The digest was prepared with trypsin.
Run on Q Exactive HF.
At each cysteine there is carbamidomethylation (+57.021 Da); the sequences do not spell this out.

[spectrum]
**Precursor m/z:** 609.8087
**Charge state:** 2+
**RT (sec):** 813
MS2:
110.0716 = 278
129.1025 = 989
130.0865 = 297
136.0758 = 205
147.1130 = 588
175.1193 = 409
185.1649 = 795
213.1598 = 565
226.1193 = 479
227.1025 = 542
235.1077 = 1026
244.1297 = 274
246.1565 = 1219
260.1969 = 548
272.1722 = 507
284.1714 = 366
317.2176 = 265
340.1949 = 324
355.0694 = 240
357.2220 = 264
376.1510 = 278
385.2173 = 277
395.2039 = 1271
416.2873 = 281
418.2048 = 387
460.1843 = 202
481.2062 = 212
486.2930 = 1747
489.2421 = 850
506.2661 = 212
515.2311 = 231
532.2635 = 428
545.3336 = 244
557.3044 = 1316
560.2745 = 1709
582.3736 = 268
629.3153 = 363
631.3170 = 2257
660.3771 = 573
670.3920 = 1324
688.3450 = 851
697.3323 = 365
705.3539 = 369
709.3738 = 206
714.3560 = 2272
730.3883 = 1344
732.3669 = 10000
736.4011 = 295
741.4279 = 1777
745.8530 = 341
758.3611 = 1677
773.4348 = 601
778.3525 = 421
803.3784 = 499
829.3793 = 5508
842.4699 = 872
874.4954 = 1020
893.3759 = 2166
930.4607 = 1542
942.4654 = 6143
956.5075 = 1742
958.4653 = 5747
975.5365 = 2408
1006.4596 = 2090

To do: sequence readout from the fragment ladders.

Since the precursor at m/z 609.8087 has charge 2+, its neutral mass is 1217.603 Da.

In the y series, reading runs from the C-terminus and begins at water plus a proton (19.018):
y1 175.1193: +156.1015 = R
y2 246.1565: +71.0372 = A
y4 418.2048: +172.0483 = a gap, perhaps D + G
y5 489.2421: +71.0373 = A
y6 560.2745: +71.0324 = A
y7 631.3170: +71.0425 = A
y8 778.3525: +147.0355 = M(+15.99)
y9 893.3759: +115.0234 = D
y10 1006.4596: +113.0837 = L/I
From the last y ion up to MH+: 212.15 = a gap, perhaps L/I + V

b series, read from the N-terminus, starting from a proton (1.007):
b2 213.1598: +212.1525 = a gap, perhaps L/I + V
b(n) 730.3883: +517.2285 = a gap, left open

Together the steps give (212.1525 Da)LDM[+15.9949]AAA(172.0483 Da)AR, with each open stretch written as its mass. Any L could be I.

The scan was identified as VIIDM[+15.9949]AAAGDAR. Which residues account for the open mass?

VI accounts for the 212.1525 gap (calc. 212.152).
GD accounts for the 172.0483 gap (calc. 172.048).
Calculated mass 1217.607 Da; observed 1217.603 Da.

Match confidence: almost certain
Assignments: 175.1193 = y1 +R, 246.1565 = y2 +A, 418.2048 = y4 +GD, 489.2421 = y5 +A, 560.2745 = y6 +A, 631.3170 = y7 +A, 778.3525 = y8 +M[+15.9949], 893.3759 = y9 +D, 1006.4596 = y10 +I, 213.1598 = b2 +VI, 730.3883 = b7, 714.3560 = y8-CH4SO, 829.3793 = y9-CH4SO, 942.4654 = y10-CH4SO, 185.1649 = a2